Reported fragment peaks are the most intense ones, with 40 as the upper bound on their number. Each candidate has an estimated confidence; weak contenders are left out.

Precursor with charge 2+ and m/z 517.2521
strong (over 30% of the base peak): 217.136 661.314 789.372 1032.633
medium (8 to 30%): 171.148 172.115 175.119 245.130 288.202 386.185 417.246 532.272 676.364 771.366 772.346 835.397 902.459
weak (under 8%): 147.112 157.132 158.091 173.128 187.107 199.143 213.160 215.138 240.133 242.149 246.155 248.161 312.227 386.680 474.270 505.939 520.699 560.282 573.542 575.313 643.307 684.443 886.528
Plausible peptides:
#1 MLQEDELR 99%
Formula: C42H72N12O16S
Calculated monoisotopic mass: 1032.4910 Da
Intensity explained: 65%
Source protein: ADP-ribosylation factor 5 (ARF5, P84085)
Location: 110-117
Protein's organism: Homo sapiens
Measured neutral mass: 1032.490 Da
Interpreted peaks:
175.119: y(1)
288.202: y(2)
417.246: y(3)
532.272: y(4)
661.314: y(5)
789.372: y(6)
902.459: y(7)
245.130: b(2)
158.091: y(1)-17
643.307: y(5)-18
771.366: y(6)-18
772.346: y(6)-17
386.185: y(6)-18^2+
386.680: y(6)-17^2+
217.136: a(2)
242.149: int(LQ)

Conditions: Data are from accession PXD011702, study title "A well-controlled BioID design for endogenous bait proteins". The biological material was derived from Homo sapiens. Digested with trypsin. Acquisition instrument: Q Exactive. These are deconvoluted peaks, so an ion of higher charge, the precursor included, can appear at its 1+ m/z.